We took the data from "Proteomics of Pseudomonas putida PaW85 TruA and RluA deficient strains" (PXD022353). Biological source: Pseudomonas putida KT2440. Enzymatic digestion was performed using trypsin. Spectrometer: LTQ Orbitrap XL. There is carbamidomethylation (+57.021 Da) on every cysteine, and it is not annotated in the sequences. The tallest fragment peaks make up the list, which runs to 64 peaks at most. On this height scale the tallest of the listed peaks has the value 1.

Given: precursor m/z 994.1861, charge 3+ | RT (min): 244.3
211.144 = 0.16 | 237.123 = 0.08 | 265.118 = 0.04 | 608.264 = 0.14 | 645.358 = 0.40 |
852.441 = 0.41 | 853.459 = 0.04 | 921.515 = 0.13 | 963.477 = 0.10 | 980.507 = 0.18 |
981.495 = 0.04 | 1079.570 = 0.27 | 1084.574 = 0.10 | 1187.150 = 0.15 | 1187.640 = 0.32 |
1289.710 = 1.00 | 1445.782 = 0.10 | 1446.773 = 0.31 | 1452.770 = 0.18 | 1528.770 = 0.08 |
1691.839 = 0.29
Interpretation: YTSQQPIAIHEFLYPLVQGYDSVALK, probability 85%
Mods: none
Formula: C140H210N32O40
Monoisotopic mass: 2979.5382 Da
Mass error: -0.6 ppm
Explained intensity: 80%
Bonds covered: 7 of 25
Neutral mass: 2979.536 Da
Fragment ions:
211.144 = 0.16 = int(PI) | 237.123 = 0.08 = a2 | 265.118 = 0.04 = b2 | 608.264 = 0.14 = b5 | 645.358 = 0.40 = y12++ |
852.441 = 0.41 = y8 | 853.459 = 0.04 = ? | 921.515 = 0.13 = ? | 963.477 = 0.10 = y9-NH3 | 980.507 = 0.18 = y9 |
981.495 = 0.04 = y17-NH3++ | 1079.570 = 0.27 = y10 | 1084.574 = 0.10 = b19-H2O++ | 1187.150 = 0.15 = y21++ | 1187.640 = 0.32 = ? |
1289.710 = 1.00 = y12 | 1445.782 = 0.10 = ? | 1446.773 = 0.31 = ? | 1452.770 = 0.18 = y13 | 1528.770 = 0.08 = b13 |
1691.839 = 0.29 = b14